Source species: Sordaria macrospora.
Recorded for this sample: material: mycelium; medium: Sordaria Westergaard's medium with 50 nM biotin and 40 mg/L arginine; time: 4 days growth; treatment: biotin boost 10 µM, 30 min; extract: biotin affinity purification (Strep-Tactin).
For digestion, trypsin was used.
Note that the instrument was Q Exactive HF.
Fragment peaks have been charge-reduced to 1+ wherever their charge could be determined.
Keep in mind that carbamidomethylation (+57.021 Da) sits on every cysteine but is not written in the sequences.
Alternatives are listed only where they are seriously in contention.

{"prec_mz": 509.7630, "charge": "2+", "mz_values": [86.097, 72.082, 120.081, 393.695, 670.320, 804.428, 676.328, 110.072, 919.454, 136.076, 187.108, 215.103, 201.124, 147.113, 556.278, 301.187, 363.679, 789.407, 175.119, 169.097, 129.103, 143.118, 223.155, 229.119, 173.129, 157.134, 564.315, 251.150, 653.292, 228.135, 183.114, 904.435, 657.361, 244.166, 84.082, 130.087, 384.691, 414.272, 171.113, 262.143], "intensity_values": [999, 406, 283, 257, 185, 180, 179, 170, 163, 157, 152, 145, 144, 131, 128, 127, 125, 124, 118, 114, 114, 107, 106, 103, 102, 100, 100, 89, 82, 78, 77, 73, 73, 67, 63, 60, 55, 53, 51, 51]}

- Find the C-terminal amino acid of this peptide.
  Residue: lysine (K).

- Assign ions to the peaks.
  {"y1": 147.113, "y2": 244.166, "y3": 301.187, "y4": 414.272, "y6": 657.361, "y7": 804.428, "y8": 919.454, "b2": 215.103, "y1-H2O": 129.103, "y1-NH3": 130.087, "a2": 187.108, "int. LG-CO": 143.118, "int. LG": 171.113, "immonium V": 72.082, "immonium K-NH3": 84.082, "immonium L/I": 86.097, "immonium F": 120.081}

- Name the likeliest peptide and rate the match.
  {"VDFNELGPK": "confident, 99%"}

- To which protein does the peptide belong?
  Chromatin remodeling complex subunit (SMACR_09332, A0A8S8ZGI1), residues 736 to 744.

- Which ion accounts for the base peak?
  At m/z 86.097 the ion is immonium L/I, which denotes the immonium ion of leucine or isoleucine.

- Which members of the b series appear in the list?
  b2.

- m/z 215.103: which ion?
  Peak at m/z 215.103, assigned b2: the first 2 residues (VD), charge 1+.